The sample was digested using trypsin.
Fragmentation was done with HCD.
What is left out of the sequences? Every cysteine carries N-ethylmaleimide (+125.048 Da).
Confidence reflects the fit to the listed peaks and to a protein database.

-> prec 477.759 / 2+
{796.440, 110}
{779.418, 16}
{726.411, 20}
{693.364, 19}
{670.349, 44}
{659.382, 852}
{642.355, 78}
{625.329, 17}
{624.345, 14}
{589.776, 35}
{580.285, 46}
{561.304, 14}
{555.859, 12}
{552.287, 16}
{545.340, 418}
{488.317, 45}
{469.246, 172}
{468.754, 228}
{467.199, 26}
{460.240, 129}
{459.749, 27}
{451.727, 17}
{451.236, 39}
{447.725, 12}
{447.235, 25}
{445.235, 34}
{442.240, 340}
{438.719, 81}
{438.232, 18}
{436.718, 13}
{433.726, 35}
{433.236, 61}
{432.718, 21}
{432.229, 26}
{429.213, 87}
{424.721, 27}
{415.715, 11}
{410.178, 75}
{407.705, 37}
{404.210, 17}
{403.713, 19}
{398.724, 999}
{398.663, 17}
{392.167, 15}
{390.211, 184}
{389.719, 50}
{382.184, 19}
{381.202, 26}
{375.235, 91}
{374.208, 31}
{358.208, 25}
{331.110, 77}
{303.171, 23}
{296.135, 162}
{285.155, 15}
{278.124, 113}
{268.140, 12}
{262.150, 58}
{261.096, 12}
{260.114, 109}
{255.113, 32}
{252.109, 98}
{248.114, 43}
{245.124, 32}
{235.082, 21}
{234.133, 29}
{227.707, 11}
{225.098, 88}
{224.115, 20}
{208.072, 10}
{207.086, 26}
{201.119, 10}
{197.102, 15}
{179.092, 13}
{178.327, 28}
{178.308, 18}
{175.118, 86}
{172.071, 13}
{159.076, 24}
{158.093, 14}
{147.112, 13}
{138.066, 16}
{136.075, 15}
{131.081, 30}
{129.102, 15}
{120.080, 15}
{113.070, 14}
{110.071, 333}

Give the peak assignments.
| m/z | ion |
|---|---|
| 175.118 | y1 +R |
| 262.150 | y2 +S |
| 375.235 | y3 +L |
| 488.317 | y4 +I |
| 545.340 | y5 +G |
| 659.382 | y6 +N |
| 796.440 | y7 +H |
| 398.724 | y7^2 |
| 442.240 | y8^2 +S |
| 159.076 | b2 +AS |
| 296.135 | b3 +H |
| 410.178 | b4 +N |
| 467.199 | b5 +G |
| 580.285 | b6 +I |
| 693.364 | b7 +L |
| 158.093 | y1-NH3 |
| 245.124 | y2-NH3 |
| 358.208 | y3-NH3 |
| 642.355 | y6-NH3 |
| 779.418 | y7-NH3 |
| 389.719 | y7-H2O^2 |
| 390.211 | y7-NH3^2 |
| 433.236 | y8-H2O^2 |
| 433.726 | y8-NH3^2 |
| 278.124 | b3-H2O |
| 392.167 | b4-H2O |
| 225.098 | b5-H2O^2 |
| 131.081 | a2 |
| 268.140 | a3 |
| 382.184 | a4 |
| 552.287 | a6 |
| 468.754 | parent-H2O^2 |
| 469.246 | parent-NH3^2 |
| 172.071 | int. NG |
| 224.115 | int. HN-CO |
| 252.109 | int. HN |
| 285.155 | int. NGI |
| 110.071 | immonium H |

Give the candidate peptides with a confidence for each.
{"ASHNGILSR": "very strong, 99%"}

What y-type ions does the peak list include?
y1, y2, y3, y4, y5, y6, y7 and y8.